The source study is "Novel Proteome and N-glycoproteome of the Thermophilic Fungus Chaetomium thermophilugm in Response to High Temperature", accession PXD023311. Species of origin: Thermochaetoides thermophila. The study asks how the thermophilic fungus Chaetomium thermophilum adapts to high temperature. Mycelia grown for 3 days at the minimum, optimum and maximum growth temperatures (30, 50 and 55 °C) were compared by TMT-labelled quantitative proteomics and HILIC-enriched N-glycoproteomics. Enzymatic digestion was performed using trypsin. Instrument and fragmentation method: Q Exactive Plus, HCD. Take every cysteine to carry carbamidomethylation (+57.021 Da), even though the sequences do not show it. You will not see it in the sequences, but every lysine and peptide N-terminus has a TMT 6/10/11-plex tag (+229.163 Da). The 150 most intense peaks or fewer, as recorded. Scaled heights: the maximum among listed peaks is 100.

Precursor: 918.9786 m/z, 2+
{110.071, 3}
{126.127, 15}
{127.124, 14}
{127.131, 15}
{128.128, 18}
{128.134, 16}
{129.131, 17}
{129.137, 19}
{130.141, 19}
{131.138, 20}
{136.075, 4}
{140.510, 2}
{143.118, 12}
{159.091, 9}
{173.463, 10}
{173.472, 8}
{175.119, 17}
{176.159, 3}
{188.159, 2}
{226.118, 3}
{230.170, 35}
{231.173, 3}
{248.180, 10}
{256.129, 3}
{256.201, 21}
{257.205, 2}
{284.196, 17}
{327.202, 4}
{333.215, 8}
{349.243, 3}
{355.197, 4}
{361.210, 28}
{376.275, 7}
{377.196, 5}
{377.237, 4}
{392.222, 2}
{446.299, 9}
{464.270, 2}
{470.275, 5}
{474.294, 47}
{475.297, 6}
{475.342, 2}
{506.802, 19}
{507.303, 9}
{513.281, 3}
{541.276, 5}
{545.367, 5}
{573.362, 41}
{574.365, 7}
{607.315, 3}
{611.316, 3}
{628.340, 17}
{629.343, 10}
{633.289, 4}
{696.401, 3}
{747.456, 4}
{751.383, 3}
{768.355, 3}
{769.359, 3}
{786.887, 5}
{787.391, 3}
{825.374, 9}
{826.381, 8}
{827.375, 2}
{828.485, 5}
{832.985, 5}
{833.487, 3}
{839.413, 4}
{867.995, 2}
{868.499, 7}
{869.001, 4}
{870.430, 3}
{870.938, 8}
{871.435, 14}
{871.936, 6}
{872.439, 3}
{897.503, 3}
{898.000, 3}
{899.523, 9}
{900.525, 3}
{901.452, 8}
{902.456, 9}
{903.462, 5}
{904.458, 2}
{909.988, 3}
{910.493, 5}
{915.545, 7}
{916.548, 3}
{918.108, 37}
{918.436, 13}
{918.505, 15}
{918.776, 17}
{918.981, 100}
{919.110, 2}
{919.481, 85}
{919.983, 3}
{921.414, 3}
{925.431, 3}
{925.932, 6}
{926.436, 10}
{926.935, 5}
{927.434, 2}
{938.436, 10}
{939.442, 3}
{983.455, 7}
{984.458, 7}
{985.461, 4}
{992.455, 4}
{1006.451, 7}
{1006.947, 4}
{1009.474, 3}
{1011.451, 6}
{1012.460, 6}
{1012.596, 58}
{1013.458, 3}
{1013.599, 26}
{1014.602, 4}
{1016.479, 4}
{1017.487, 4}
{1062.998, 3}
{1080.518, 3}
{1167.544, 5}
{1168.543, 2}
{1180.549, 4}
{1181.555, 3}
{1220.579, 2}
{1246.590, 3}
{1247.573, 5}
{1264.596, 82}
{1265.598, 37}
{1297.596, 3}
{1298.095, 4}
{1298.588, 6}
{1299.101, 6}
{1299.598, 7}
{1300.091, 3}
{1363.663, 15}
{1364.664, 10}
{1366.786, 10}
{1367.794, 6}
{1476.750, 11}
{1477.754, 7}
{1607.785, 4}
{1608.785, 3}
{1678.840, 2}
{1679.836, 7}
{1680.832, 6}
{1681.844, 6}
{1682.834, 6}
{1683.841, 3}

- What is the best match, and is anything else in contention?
  MIVPSAAPTFSEAMR
Reliability: firm, 99%

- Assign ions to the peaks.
  175.119 = y1, 377.196 = y3, 938.436 = y8, 1009.474 = y9, 1080.518 = y10, 1167.544 = y11, 1264.596 = y12, 1363.663 = y13, 1476.750 = y14, 361.210 = b1, 474.294 = b2, 573.362 = b3, 828.485 = b6, 899.523 = b7, 921.414 = y8-NH3, 992.455 = y9-NH3, 1246.590 = y12-H2O, 1247.573 = y12-NH3, 333.215 = a1, 446.299 = a2, 545.367 = a3, 918.981 = precursor++, 256.129 = internal PSA, 355.197 = internal VPSA, 633.289 = internal PTFSEA, 230.170 = cleaved tag, 126.127 = reporter, 127.124 = reporter, 127.131 = reporter, 128.128 = reporter, 128.134 = reporter, 129.131 = reporter, 129.137 = reporter, 130.141 = reporter, 131.138 = reporter, 231.173 = cleaved tag iso1, 475.297 = b2 iso1, 574.365 = b3 iso1, 900.525 = b7 iso1, 919.481 = precursor++ iso1, 919.983 = precursor++ iso2, 939.442 = y8 iso1, 1168.543 = y11 iso1, 1265.598 = y12 iso1, 1364.664 = y13 iso1, 1477.754 = y14 iso1

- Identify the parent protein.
  Enolase (CTHT_0067300, G0SGR6, Chaetomium thermophilum), residues 170 to 184.

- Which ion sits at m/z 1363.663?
  The peak at m/z 1363.663 comes from y13, that is, the last 13 residues (VPSAAPTFSEAMR), charge 1+.